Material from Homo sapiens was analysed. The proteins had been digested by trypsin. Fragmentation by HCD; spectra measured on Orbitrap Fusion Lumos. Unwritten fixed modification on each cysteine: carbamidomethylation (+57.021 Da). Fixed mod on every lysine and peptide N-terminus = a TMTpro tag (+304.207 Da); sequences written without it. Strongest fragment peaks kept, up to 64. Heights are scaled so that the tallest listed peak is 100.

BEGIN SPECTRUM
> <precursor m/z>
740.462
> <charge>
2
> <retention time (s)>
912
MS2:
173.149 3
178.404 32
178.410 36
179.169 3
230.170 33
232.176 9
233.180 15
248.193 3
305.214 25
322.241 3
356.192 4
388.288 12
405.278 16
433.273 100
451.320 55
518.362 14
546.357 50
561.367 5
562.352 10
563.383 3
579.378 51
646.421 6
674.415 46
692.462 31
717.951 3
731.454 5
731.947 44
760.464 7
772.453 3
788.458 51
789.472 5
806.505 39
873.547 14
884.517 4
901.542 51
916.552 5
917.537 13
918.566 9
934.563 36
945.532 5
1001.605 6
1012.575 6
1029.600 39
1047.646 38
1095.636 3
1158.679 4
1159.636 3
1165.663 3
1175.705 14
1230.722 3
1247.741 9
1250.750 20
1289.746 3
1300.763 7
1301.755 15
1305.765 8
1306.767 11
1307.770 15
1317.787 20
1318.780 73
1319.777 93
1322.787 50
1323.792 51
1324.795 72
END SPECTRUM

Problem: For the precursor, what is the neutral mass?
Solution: The value is 1478.909 Da, the product of (m/z − 1.00728) and 2.

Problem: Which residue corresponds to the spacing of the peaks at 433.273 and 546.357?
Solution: Peak-to-peak difference 113.084; matches leucine or isoleucine (L/I), residue mass 113.084.

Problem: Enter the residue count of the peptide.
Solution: Number of residues: 7.

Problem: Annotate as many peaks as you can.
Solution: 451.320: y1 +K | 579.378: y2 +Q | 692.462: y3 +L | 806.505: y4 +N | 934.563: y5 +Q | 1047.646: y6 +I | 433.273: b1 +Q | 546.357: b2 +I | 674.415: b3 +Q | 788.458: b4 +N | 901.542: b5 +L | 1029.600: b6 +Q | 561.367: y2-18 | 562.352: y2-17 | 789.472: y4-17 | 917.537: y5-17 | 884.517: b5-17 | 1012.575: b6-17 | 405.278: a1 | 518.362: a2 | 646.421: a3 | 760.464: a4 | 873.547: a5 | 1001.605: a6 | 731.454: precursor-18(2+) | 731.947: precursor-17(2+) | 356.192: IQN internal | 305.214: cleaved tag

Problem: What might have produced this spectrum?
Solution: QIQNLQK
Chance of being right: 0.99

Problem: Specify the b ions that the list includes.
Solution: b1, b2, b3, b4, b5 and b6.

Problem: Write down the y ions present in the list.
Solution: y1, y2, y3, y4, y5 and y6.

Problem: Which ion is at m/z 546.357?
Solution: You are looking at b2 at m/z 546.357, which corresponds to the first 2 residues (QI), charge 1+.